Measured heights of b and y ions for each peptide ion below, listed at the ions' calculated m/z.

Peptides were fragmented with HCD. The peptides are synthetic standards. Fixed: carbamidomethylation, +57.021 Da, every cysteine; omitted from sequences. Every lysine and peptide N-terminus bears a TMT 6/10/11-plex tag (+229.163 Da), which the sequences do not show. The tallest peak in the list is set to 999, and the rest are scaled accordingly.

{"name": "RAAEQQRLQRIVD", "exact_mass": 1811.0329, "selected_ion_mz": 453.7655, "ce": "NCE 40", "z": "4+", "mz": [393.2270, 329.1977, 655.8782, 193.6393, 357.2070, 457.2563, 437.5879, 578.3333, 630.3569, 743.4410, 514.3040, 678.3731, 134.0448, 233.1132, 713.8917, 394.9017, 372.2242, 450.2747, 642.8546, 657.3881, 502.2984], "height": [999, 916, 833, 721, 721, 694, 611, 583, 500, 500, 472, 472, 416, 361, 333, 305, 278, 278, 278, 278, 222], "ann": ["b5++", "b4++", "b9++", "b1++", "b7+++", "b6++", "b9+++", "y9++", "y5+", "y6+", "y8++", "y11++", "y1+", "y2+", "y12++", "b8+++", "y6++", "y7++", "y10++", "b4+", "y4+"]}

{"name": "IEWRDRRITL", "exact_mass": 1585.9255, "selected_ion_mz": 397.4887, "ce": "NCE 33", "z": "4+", "mz": [372.5526, 472.2969, 343.2543, 329.7216, 465.2558, 485.9509, 132.1019, 414.5737, 233.1496, 387.2350, 415.5668, 452.2684, 407.7423, 658.3762], "height": [999, 978, 416, 291, 208, 208, 104, 83, 62, 62, 62, 62, 42, 21], "ann": ["y8+++", "b2+", "b1+", "y5++", "b5++", "b9+++", "y1+", "b7+++", "y2+", "y6++", "y9+++", "b8+++", "b4++", "b3+"]}

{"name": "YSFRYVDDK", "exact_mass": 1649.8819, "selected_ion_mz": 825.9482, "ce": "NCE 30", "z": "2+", "mz": [376.2757, 491.3027, 1160.5938, 1275.6207, 638.3140, 580.8005, 868.4614, 783.4351, 393.2336, 606.3297, 705.3980, 480.2656, 1045.5668, 629.8351, 946.4984, 512.7849, 627.3340, 1024.5625, 1171.6309], "height": [999, 769, 669, 659, 280, 100, 90, 80, 60, 50, 40, 30, 30, 20, 20, 10, 10, 10, 10], "ann": ["y1+", "y2+", "b7+", "b8+", "b8++", "b7++", "y5+", "b4+", "b1+", "y3+", "y4+", "b2+", "b6+", "y8++", "b5+", "y6++", "b3+", "y6+", "y7+"]}

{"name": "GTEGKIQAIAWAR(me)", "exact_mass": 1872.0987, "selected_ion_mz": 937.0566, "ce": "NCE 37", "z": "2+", "mz": [714.4348, 678.9193, 189.1346, 622.3741, 807.4744, 517.2819, 1356.8313, 586.8556, 842.9930, 931.5613, 1427.8622, 793.9644, 287.1917, 1243.7411, 1172.7040, 942.5519, 743.4406, 829.4679, 446.2510, 388.2393, 701.4093], "height": [999, 959, 809, 729, 460, 430, 360, 340, 290, 240, 230, 200, 160, 160, 150, 140, 130, 130, 120, 110, 100], "ann": ["b10++", "y10++", "y1+", "b8++", "b11++", "b3+", "y10+", "b7++", "b12++", "b5+", "b10+", "y12++", "b1+", "b8+", "b7+", "y8+", "y11++", "y7+", "y3+", "b2+", "y6+"]}

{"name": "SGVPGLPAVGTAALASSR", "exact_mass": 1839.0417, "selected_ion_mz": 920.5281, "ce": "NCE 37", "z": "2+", "mz": [473.2921, 374.2237, 1367.7642, 1100.6058, 740.4504, 627.3663, 317.2022, 833.4476, 175.1190, 908.5403, 932.5160, 1270.7114, 420.2201, 533.3042, 675.3784, 550.8066, 604.3413, 1003.5531, 262.1510, 349.1830, 684.3857, 776.4261, 1007.6087, 1213.6899, 1523.8540, 570.3448, 1307.7521], "height": [999, 639, 509, 360, 270, 200, 130, 110, 80, 50, 50, 50, 40, 40, 40, 30, 30, 30, 20, 20, 20, 20, 20, 20, 20, 10, 10], "ann": ["b3+", "b2+", "y15+", "y12+", "b6+", "b5+", "b1+", "y9+", "y1+", "b8+", "y10+", "y14+", "y4+", "y5+", "y7+", "y12++", "y6+", "y11+", "y2+", "y3+", "y15++", "y8+", "b9+", "y13+", "y17+", "b4+", "b13+"]}

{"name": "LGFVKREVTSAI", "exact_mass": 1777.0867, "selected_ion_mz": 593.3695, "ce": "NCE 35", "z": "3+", "mz": [718.4271, 132.1019, 502.3389, 547.3442, 788.4848, 203.1390, 343.2543, 400.2757, 616.3822, 694.4449, 824.0034, 744.9688, 646.4125, 644.9107, 566.8480, 689.9164, 290.1711, 391.2187], "height": [999, 935, 765, 617, 553, 531, 531, 446, 234, 234, 234, 213, 191, 149, 128, 106, 85, 64], "ann": ["y11++", "y1+", "b5++", "b3+", "b10++", "y2+", "b1+", "b2+", "y9++", "b8++", "b11++", "b9++", "b4+", "b7++", "y8++", "y10++", "y3+", "y4+"]}

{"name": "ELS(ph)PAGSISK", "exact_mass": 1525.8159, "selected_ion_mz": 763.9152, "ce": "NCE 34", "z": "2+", "mz": [359.2128, 888.5352, 463.3078, 376.2757, 472.2969, 720.4453, 576.3918, 663.4238, 791.4824, 444.7712], "height": [999, 799, 539, 390, 370, 330, 170, 140, 120, 10], "ann": ["b1+", "y7+", "y2+", "y1+", "b2+", "y5+", "y3+", "y4+", "y6+", "y7++"]}

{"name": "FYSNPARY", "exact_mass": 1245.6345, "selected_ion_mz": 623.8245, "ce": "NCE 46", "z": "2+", "mz": [741.3769, 627.3340, 377.2386, 540.3019, 707.3471, 506.2722, 909.4668, 182.0812, 338.1823, 870.4105, 838.4297], "height": [999, 679, 629, 509, 250, 160, 100, 90, 70, 70, 40], "ann": ["b4+", "b3+", "b1+", "b2+", "y6+", "y4+", "b6+", "y1+", "y2+", "y7+", "b5+"]}

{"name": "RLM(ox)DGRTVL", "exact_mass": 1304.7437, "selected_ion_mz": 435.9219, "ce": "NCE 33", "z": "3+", "mz": [545.3406, 132.1019, 660.3675, 381.2125, 193.6393, 231.1703, 323.6990, 409.7232, 487.7738, 488.3191, 250.1813, 499.3554, 807.4029, 920.4870], "height": [999, 939, 522, 388, 268, 119, 60, 60, 60, 60, 30, 30, 30, 30], "ann": ["y5+", "y1+", "y6+", "b4++", "b1++", "y2+", "b3++", "b5++", "b6++", "y4+", "b2++", "b2+", "y7+", "y8+"]}

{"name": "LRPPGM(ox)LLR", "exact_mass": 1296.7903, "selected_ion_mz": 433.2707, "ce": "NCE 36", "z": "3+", "mz": [175.1190, 250.1813, 343.2543, 401.2871, 288.2030, 375.7448, 449.2625, 499.3554, 505.8046, 605.3439, 702.3967, 400.2284], "height": [999, 333, 285, 285, 190, 190, 190, 95, 95, 95, 95, 48], "ann": ["y1+", "b2++", "b1+", "y3+", "y2+", "b5++", "b6++", "b2+", "b7++", "y5+", "y6+", "y7++"]}